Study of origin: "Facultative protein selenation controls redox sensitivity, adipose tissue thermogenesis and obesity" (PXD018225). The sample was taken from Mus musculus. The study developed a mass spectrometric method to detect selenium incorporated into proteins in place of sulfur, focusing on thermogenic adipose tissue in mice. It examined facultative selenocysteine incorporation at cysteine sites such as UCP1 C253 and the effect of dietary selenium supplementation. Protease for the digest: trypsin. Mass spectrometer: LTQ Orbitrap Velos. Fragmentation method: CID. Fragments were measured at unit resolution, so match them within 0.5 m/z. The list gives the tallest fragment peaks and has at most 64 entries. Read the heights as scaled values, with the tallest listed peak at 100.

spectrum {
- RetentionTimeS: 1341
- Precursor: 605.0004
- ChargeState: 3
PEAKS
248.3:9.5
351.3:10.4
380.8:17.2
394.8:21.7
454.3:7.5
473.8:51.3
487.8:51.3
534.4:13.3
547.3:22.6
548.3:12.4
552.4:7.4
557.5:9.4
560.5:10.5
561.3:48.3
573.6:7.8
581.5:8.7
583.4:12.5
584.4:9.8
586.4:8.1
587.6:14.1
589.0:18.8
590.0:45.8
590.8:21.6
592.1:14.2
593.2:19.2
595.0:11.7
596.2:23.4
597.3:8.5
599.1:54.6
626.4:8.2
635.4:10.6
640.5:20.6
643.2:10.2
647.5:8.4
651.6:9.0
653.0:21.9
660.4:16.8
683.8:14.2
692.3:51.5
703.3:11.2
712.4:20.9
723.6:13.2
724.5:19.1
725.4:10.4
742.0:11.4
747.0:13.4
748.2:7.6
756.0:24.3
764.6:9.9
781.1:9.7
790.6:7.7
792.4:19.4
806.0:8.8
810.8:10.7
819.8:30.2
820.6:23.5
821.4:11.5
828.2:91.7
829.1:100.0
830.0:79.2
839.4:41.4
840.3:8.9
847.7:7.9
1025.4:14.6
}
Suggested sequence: [TMT6plex]-K[TMT6plex]NSWFGTSGSQR
Assignment confidence: 0.99
PTMs: a TMT 6/10/11-plex tag on the N-terminus and a TMT 6/10/11-plex tag on K1
Calculated mass: 1811.9684 Da
From protein: Serine protease HTRA2, mitochondrial (Htra2, Q9JIY5)
Protein positions: 348-359
Taxon: Mus musculus
Residues the ladder does not order: none
Identified fragments:
534.4  y5
635.4  y6
692.3  y7
839.4  y8
1025.4  y9
587.6  b1
351.3  b2(2+)
394.8  b3(2+)
487.8  b4(2+)
561.3  b5(2+)
590.0  b6(2+)
640.5  b7(2+)
683.8  b8(2+)
712.4  b9(2+)
756.0  b10(2+)
819.8  b11(2+)
552.4  b5-18(2+)
747.0  b10-18(2+)
599.1  p-18(3+)
840.3  y8 M+1